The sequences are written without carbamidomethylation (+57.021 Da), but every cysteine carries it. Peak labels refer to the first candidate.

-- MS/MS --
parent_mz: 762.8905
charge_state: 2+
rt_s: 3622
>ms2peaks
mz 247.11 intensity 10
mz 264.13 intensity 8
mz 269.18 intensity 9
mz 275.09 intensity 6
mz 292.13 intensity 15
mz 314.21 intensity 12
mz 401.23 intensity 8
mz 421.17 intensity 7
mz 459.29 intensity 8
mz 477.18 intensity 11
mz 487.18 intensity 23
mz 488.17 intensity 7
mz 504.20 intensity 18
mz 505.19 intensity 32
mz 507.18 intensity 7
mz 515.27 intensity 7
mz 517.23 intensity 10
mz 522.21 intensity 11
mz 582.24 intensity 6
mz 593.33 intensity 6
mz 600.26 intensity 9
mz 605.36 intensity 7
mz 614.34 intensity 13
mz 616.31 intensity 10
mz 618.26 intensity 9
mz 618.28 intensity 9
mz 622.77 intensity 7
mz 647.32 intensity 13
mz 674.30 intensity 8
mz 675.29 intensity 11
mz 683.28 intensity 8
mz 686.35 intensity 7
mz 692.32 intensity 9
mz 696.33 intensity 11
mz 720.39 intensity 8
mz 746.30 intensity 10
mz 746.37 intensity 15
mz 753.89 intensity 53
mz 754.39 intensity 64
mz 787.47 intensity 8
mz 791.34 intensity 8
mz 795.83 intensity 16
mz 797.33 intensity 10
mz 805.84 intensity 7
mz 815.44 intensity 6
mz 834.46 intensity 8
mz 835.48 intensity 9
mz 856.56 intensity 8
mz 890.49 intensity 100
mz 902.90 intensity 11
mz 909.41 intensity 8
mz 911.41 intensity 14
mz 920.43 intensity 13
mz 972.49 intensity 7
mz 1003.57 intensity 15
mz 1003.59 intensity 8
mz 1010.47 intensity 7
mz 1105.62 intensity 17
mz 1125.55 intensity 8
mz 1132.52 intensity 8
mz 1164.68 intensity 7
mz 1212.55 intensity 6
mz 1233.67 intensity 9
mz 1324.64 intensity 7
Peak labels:
264.13 a2
292.13 b2
421.17 b3
504.20 b4-18
505.19 b4-17
522.21 b4
605.36 y5
618.28 b5-17
674.30 b6-18
675.29 b6-17
692.32 b6
720.39 y6
753.89 p-18(2+)
754.39 p-17(2+)
890.49 y8
920.43 b8
1003.59 y9
1233.67 y11
ID: QYETIGLDFTIPK
Probability: 99%
Competing matches: -
Modifications: none; Calculated monoisotopic mass: 1523.7872 Da; Mass error: -13.6 ppm; Matched intensity: 47%; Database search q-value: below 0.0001; Precursor neutral mass: 1523.766 Da; Residues whose order the peaks leave open: Q1-Y2, F9-K13

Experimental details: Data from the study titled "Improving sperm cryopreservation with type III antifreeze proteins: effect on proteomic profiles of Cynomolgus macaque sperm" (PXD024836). Sample conditions: organism: Macaca fascicularis; material: sperm. Enzyme: trypsin. Instrument of acquisition: timsTOF Pro.